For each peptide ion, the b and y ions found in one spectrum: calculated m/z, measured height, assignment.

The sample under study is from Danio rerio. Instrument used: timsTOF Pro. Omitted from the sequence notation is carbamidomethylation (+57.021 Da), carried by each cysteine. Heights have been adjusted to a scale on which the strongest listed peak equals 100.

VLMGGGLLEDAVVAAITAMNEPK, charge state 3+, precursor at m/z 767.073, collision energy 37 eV
mass=213.160;height=18 "b2", mass=244.166;height=79 "y2", mass=373.208;height=55 "y3", mass=401.222;height=16 "b4", mass=452.234;height=73 "y8++",
mass=458.243;height=39 "b5", mass=487.251;height=41 "y4", mass=515.265;height=39 "b6", mass=523.271;height=79 "y10++", mass=618.292;height=62 "y5",
mass=628.349;height=88 "b7", mass=689.329;height=100 "y6", mass=715.371;height=34 "y14++", mass=741.433;height=45 "b8", mass=790.376;height=62 "y7",
mass=870.475;height=82 "b9", mass=903.460;height=29 "y8", mass=974.498;height=82 "y9", mass=985.502;height=32 "b10", mass=1045.535;height=71 "y10",
mass=1056.539;height=80 "b11", mass=1155.608;height=34 "b12"

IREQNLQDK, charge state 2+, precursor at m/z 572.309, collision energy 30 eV
mass=262.140;height=55 "y2", mass=270.192;height=32 "b2", mass=390.198;height=92 "y3", mass=399.235;height=26 "b3", mass=503.282;height=10 "y4",
mass=527.294;height=35 "b4", mass=617.325;height=37 "y5", mass=641.337;height=100 "b5", mass=745.384;height=17 "y6", mass=754.421;height=99 "b6",
mass=874.427;height=7 "y7", mass=882.479;height=77 "b7", mass=997.506;height=62 "b8", mass=1030.528;height=17 "y8"

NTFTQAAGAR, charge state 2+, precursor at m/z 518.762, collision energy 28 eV
mass=216.098;height=23 "b2", mass=303.178;height=17 "y3", mass=363.166;height=35 "b3", mass=374.215;height=44 "y4", mass=445.252;height=80 "y5",
mass=464.214;height=33 "b4", mass=573.310;height=100 "y6", mass=674.358;height=94 "y7", mass=734.347;height=13 "b7", mass=821.426;height=41 "y8",
mass=922.474;height=13 "y9"

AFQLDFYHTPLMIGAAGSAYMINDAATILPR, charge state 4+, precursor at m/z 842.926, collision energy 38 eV
mass=385.256;height=56 "y3", mass=498.340;height=36 "y4", mass=562.264;height=16 "b9++", mass=599.388;height=35 "y5", mass=667.332;height=62 "b11++",
mass=670.425;height=11 "y6", mass=689.363;height=27 "y12++", mass=732.853;height=65 "b12++", mass=741.462;height=70 "y7", mass=789.395;height=22 "b13++",
mass=817.905;height=100 "b14++", mass=853.424;height=68 "b15++", mass=856.489;height=11 "y8", mass=885.414;height=51 "b7", mass=888.943;height=62 "b16++",
mass=896.457;height=43 "y18++", mass=917.453;height=41 "b17++", mass=970.532;height=86 "y9", mass=1018.519;height=84 "y20++", mass=1022.473;height=22 "b8",
mass=1078.020;height=46 "b20++", mass=1083.616;height=62 "y10", mass=1123.587;height=26 "y22++", mass=1214.656;height=25 "y11", mass=1220.573;height=37 "b10",
mass=1377.719;height=23 "y12"

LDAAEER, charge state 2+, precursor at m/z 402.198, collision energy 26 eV
mass=229.118;height=21 "b2", mass=304.162;height=22 "y2", mass=433.204;height=61 "y3", mass=504.241;height=100 "y4", mass=575.278;height=71 "y5",
mass=629.278;height=12 "b6", mass=690.305;height=54 "y6"